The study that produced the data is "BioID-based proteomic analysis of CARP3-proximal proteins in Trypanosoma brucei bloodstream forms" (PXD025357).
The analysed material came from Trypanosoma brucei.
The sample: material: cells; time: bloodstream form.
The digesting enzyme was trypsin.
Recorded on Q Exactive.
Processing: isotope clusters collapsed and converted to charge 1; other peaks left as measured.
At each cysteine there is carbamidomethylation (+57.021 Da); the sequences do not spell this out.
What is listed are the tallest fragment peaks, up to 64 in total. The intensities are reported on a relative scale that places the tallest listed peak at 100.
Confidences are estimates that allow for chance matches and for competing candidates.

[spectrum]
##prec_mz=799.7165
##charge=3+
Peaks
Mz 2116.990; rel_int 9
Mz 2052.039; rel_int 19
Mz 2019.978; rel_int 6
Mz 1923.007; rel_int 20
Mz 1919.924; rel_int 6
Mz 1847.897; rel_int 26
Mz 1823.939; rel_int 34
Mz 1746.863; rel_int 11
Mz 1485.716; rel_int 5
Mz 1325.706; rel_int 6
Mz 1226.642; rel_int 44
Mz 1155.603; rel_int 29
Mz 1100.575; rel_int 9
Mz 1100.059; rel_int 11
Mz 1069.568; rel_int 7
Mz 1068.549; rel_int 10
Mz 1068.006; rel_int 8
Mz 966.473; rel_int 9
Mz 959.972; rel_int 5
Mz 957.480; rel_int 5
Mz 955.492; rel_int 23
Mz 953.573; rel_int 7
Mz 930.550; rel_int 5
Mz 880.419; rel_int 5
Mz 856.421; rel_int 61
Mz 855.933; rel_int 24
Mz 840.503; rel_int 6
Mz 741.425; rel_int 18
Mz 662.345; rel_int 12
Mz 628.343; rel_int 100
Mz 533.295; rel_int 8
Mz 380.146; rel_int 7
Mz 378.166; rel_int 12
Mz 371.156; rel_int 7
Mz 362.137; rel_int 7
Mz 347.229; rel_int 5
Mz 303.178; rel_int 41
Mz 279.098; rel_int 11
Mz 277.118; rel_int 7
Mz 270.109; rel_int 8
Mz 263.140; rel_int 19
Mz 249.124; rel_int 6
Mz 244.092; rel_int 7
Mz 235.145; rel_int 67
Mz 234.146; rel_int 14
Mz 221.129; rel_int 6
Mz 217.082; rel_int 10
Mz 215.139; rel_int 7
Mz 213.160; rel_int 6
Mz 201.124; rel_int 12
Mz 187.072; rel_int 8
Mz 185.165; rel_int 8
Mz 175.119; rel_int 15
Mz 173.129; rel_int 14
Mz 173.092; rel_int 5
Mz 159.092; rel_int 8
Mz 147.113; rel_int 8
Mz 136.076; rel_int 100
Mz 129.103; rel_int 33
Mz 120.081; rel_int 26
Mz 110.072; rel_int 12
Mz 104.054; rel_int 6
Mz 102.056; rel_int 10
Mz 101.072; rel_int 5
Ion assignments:
* 102.056 = immonium E
* 110.072 = immonium H
* 120.081 = immonium F
* 129.103 = y1-H2O
* 136.076 = immonium Y
* 147.113 = y1
* 173.092 = int. TA
* 173.129 = int. SL-CO
* 185.165 = int. LV-CO
* 187.072 = int. EG
* 201.124 = int. SL
* 213.160 = int. LV
* 217.082 = int. DT
* 221.129 = int. TF-CO
* 234.146 = y2
* 235.145 = a2
* 249.124 = int. TF
* 263.140 = b2
* 279.098 = int. YD
* 347.229 = y3
* 362.137 = int. YDT-H2O
* 378.166 = b3
* 380.146 = int. YDT
* 533.295 = y5
* 662.345 = y6
* 856.421 = y8
* 955.492 = y9
* 959.972 = y18^2+
* 1068.006 = y20^2+
* 1155.603 = y11
* 1226.642 = y12
* 1325.706 = y13
* 1746.863 = y16
* 1847.897 = y17
* 2019.978 = y19
* 2116.990 = y20-H2O
Best match: VYDTATFNCVASLVGHEGEISK
Est. probability: 0.99
Mass error: -1.7 ppm | Backbone bonds with an ion: 15 of 21 | Protein match: Dynein assembly factor with WD repeat domains 1 (Tb08.29H22.320, Q57W14) | Location: 332-353 | Organism: Trypanosoma brucei